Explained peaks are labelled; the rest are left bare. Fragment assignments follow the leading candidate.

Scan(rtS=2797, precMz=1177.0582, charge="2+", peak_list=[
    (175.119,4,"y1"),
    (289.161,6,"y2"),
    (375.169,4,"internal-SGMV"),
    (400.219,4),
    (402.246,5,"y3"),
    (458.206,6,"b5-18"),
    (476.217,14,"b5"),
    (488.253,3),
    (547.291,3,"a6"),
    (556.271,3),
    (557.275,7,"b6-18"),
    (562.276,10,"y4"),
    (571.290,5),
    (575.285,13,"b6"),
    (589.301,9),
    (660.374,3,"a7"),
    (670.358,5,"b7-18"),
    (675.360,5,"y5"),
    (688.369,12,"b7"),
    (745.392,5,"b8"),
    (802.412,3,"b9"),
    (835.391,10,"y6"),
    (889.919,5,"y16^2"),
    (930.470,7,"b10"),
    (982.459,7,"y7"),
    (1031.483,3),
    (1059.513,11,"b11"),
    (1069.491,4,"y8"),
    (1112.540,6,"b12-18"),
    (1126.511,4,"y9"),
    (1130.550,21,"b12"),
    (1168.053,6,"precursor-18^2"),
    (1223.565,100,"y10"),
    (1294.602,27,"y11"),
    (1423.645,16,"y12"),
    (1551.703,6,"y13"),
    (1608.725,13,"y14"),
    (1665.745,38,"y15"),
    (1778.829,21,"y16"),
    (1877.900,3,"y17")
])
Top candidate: VTSGMVLGGQEAPGSFC(+57.02)LC(+57.02)LNR
Assignment confidence: 0.99
Matched intensity: 94%
Order not fixed by the main ion series: V1-M5

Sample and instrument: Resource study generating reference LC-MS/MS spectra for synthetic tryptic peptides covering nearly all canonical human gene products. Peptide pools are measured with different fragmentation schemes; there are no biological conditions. Sample conditions: run type: standard. Note that fragmentation was by HCD. No biological sample was used; the peptides were synthesised.